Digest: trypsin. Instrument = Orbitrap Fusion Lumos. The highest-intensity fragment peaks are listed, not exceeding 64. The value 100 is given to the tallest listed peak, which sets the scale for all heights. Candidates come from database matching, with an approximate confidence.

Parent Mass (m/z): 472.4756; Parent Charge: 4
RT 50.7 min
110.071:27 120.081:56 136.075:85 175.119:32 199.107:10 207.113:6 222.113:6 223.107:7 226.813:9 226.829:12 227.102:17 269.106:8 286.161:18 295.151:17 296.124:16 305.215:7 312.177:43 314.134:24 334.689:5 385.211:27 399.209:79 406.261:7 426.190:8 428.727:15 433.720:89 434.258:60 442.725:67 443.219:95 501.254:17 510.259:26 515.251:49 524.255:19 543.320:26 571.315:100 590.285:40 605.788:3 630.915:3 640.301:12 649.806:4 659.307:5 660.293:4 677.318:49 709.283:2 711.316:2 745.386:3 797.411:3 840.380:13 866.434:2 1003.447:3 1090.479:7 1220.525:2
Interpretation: (tmtpro)-EHPESYYSFMHR (0.99)
Mods: a TMTpro tag on the N-terminus
Molecular formula: C79[13C]7H120N20[15N]2O24S
Precursor error: -0.5 ppm
Intensity explained: 89%
Peaks accounted for:
110.071:27[immonium H] 120.081:56[immonium F] 136.075:85[immonium Y] 175.119:32[y1] 199.107:10[int. PE-CO] 207.113:6[n/a] 222.113:6[y3^2] 223.107:7[n/a] 226.813:9[n/a] 226.829:12[n/a] 227.102:17[int. PE] 269.106:8[int. MH] 286.161:18[b2^2] 295.151:17[y2-NH3] 296.124:16[int. PES-H2O] 305.215:7[intact tag] 312.177:43[y2] 314.134:24[int. PES] 334.689:5[b3^2] 385.211:27[n/a] 399.209:79[b4^2] 406.261:7[a1] 426.190:8[y3-NH3] 428.727:15[n/a] 433.720:89[b5-H2O^2] 434.258:60[b1] 442.725:67[b5^2] 443.219:95[y3] 501.254:17[n/a] 510.259:26[n/a] 515.251:49[b6-H2O^2] 524.255:19[b6^2] 543.320:26[a2] 571.315:100[b2] 590.285:40[y4] 605.788:3[b7^2] 630.915:3[n/a] 640.301:12[b8-H2O^2] 649.806:4[n/a] 659.307:5[y5-H2O] 660.293:4[y5-NH3] 677.318:49[y5] 709.283:2[n/a] 711.316:2[n/a] 745.386:3[n/a] 797.411:3[b4] 840.380:13[y6] 866.434:2[b5-H2O] 1003.447:3[y7] 1090.479:7[y8] 1220.525:2[n/a]